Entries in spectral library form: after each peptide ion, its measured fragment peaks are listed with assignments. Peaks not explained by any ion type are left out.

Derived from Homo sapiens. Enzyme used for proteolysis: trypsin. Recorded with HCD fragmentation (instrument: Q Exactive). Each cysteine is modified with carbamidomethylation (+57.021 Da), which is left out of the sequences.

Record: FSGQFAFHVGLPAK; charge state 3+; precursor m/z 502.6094
110.0730	13	imm(H)
120.0823	100	imm(F)
129.1039	28	y1-H2O+
130.0878	12	y1-NH3+
147.1142	22	y1+
201.1255	19	y2-NH3+
207.1164	14	a2+
218.1530	4	y2+
235.1107	6	b2+
315.2075	12	y3+
485.3107	7	y5+
543.8214	4	y10++
721.4327	5	y7+
868.4916	4	y8+
939.5337	5	y9+
Match confidence: almost certain

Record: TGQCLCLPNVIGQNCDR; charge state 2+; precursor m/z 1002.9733
175.1203	16	y1+
287.1421	7	b3+
447.1792	7	b4+
560.2654	7	b5+
720.2941	5	b6+
749.3124	31	y6+
862.4010	20	y7+
961.4661	6	y8+
1075.5138	5	y9+
1143.5406	5	b10+
1172.5690	100	y10+
1285.6407	19	y11+
1445.6888	27	y12+
1558.7830	9	y13+
Match confidence: almost certain